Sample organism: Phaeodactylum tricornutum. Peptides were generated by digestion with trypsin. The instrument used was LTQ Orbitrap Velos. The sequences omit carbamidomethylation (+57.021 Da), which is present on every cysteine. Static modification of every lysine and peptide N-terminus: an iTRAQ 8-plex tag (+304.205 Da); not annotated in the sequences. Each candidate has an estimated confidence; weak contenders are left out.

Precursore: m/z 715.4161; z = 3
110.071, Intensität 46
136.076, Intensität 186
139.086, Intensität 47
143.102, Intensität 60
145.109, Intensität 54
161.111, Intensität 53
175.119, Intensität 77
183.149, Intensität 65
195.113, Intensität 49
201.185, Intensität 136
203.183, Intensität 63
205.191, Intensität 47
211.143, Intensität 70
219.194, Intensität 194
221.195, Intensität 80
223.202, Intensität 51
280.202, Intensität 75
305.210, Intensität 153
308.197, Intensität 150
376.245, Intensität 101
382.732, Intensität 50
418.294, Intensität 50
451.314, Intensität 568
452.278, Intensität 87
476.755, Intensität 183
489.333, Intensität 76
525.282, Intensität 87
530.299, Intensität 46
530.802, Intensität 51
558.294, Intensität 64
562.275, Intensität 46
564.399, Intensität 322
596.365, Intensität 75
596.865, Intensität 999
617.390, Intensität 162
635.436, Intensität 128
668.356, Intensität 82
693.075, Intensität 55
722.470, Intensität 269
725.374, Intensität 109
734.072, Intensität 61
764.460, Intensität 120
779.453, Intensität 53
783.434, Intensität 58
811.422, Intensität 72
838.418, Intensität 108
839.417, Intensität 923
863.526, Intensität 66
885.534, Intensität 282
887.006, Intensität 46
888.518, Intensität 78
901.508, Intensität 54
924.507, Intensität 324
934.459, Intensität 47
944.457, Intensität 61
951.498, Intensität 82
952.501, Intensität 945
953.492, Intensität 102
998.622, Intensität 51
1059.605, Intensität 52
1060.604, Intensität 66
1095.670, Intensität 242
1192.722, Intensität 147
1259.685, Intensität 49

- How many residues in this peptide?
  A total of 14 residues.

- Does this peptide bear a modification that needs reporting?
  No modifications to list.

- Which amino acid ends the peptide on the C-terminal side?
  The residue is lysine (K).

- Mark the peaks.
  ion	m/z
y1 +K	451.314
y2 +I	564.399
y3 +A	635.436
y4 +S	722.470
y5 +Y	885.534
y6 +I	998.622
y7 +P	1095.670
y8 +P	1192.722
y8^2+	596.865
b1 +F	452.278
b3 +SE	668.356
b4 +G	725.374
b5 +N	839.417
b6 +L	952.501
b9 +PPI	1259.685
a5	811.422
a6	924.507
internal LP-CO	183.149
internal PP	195.113
internal LP	211.143
internal LPP	308.197
internal PPIYS	558.294
immonium Y	136.076
cleaved tag	305.210

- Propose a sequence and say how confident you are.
  1) FSEGNLPPIYSAIK | near certain, 99%

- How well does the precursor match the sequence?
  The error is +5.9 ppm, given a calculated m/z of 715.4119.

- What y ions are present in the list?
  y1, y2, y3, y4, y5, y6, y7 and y8.